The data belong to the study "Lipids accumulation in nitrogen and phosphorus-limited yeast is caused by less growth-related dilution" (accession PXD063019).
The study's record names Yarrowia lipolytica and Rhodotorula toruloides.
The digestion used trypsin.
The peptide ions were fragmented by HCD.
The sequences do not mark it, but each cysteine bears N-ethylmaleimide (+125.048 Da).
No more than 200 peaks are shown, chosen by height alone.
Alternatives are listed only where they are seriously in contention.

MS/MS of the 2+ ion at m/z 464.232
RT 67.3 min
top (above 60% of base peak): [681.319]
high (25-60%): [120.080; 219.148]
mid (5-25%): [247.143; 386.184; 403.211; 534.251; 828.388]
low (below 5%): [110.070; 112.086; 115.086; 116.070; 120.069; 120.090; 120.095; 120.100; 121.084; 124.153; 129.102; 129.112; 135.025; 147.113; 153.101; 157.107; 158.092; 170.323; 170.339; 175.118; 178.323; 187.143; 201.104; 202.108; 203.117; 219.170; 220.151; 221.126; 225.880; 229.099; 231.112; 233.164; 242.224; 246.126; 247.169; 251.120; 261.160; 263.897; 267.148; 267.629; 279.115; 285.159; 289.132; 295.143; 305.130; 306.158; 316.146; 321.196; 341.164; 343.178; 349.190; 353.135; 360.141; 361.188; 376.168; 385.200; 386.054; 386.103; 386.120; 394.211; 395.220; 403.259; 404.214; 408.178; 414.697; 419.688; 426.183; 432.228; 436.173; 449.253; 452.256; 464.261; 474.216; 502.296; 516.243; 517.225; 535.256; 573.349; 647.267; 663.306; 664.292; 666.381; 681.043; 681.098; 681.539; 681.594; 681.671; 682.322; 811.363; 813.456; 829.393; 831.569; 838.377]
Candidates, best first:
1) VFFMPMR (prob. 99%)
Elemental formula: C44H66N10O8S2; Matched intensity: 93%; Residues the ladder does not order: none
Assignments: immonium R-NH3 (112.086) | immonium F (120.080) | immonium R (129.112) | y1-H2O (157.107) | y1-NH3 (158.092) | y1 (175.118) | internal MP-CO (201.104) | a2 (219.148) | a2 13C (220.151) | internal MP (229.099) | b2 (247.143) | internal FM-CO (251.120) | internal FF-CO (267.148) | y4 2+ (267.629) | internal FM (279.115) | y2-NH3 (289.132) | internal FF (295.143) | y2 (306.158) | y5 2+ (341.164) | internal MPM (360.141) | internal FMP (376.168) | y3-H2O (385.200) | y3-NH3 (386.184) | b3 (394.211) | y3 (403.211) | y3 13C (404.214) | y6 2+ (414.697) | internal FFM (426.183) | y4-H2O (516.243) | y4-NH3 (517.225) | y4 (534.251) | y4 13C (535.256) | y5-NH3 (664.292) | y5 (681.319) | y6-NH3 (811.363) | y6 (828.388) | y6 13C (829.393)